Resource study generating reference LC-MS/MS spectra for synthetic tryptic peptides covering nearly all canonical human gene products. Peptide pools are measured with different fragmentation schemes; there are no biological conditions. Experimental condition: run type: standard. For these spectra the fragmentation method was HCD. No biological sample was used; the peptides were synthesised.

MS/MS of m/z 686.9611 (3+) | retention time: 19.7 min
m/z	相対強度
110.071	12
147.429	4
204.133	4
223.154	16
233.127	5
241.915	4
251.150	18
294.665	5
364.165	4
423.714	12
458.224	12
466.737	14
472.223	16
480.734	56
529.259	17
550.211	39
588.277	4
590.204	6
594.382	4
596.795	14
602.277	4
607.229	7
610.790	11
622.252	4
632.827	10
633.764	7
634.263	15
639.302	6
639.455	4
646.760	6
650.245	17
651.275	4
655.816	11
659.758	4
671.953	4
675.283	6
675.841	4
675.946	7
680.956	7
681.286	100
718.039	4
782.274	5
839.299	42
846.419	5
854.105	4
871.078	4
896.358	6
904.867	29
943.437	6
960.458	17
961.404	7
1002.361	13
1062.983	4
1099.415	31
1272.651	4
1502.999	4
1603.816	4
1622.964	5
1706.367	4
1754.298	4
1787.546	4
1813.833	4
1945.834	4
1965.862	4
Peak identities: 204.133: y2 | 364.165: y3 | 622.252: y5 | 782.274: y6 | 839.299: y7 | 1002.361: y8 | 1099.415: y9 | 550.211: y9^2 | 607.229: y10^2 | 904.867: y16^2 | 961.404: y17^2 | 251.150: b2 | 294.665: b5^2 | 846.419: b8 | 423.714: b8^2 | 960.458: b9 | 480.734: b9^2 | 529.259: b10^2 | 610.790: b11^2 | 639.302: b12^2 | 896.358: y16-17^2 | 943.437: b9-17 | 472.223: b9-17^2 | 602.277: b11-17^2 | 223.154: a2 | 680.956: parent-18^3 | 681.286: parent-17^3 | 110.071: imm H
Proposed peptide: HIISHSGNNPYGC(cam)EEC(cam)GK
Conf.: firm
Modifications: carbamidomethylation on C13 and carbamidomethylation on C16; Precursor error: -3.3 ppm; Matched intensity: 69%; Backbone bonds with an ion: 11 of 17